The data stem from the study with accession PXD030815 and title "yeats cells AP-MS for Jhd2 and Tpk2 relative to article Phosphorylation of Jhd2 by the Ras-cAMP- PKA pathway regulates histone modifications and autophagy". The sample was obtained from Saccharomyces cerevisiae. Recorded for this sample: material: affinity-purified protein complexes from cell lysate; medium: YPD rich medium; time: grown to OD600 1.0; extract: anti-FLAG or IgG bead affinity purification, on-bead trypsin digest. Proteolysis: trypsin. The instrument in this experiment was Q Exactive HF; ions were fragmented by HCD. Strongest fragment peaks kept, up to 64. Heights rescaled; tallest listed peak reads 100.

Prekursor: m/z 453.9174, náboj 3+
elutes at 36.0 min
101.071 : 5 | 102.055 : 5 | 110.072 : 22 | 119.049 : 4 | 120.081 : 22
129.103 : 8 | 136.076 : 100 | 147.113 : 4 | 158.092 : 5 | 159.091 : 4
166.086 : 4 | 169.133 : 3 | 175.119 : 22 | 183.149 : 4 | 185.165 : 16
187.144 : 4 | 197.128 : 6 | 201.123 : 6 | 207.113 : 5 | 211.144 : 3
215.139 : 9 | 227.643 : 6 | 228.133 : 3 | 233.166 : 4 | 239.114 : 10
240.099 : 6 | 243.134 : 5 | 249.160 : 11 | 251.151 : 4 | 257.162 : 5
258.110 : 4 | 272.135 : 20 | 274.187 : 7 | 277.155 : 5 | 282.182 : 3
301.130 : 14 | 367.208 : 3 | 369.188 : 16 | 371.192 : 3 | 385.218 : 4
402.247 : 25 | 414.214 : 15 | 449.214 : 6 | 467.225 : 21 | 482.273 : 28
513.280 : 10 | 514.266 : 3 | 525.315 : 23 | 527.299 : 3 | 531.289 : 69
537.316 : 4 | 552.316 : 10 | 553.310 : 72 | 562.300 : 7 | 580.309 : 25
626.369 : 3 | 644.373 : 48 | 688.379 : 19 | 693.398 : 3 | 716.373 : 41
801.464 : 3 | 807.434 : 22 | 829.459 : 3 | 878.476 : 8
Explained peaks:
175.119: y1
274.187: y2
402.247: y3
531.289: y4
644.373: y5
807.434: y6
878.476: y7
272.135: b2
369.188: b3
482.273: b4
553.310: b5
277.155: b5^2
716.373: b6
829.459: b7
158.092: y1-17
257.162: y2-17
385.218: y3-17
513.280: y4-18
514.266: y4-17
525.315: a5
688.379: a6
801.464: a7
183.149: int PL-28
211.144: int PL
215.139: int LE-28
228.133: int QV
240.099: int EQ-18
243.134: int LE
258.110: int EQ
282.182: int PLA
371.192: int LEQ
101.071: imm Q
102.055: imm E
136.076: imm Y
What it could be:
  RDPLAYLEQVR (99%)
Calculated mass: 1358.7306 Da
Error: -0.2 ppm
Intensity explained: 70%
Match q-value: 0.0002
From protein: Nucleolar GTP-binding protein 1 (NOG1, Q02892)
Peptide ends: one end was not made by the enzyme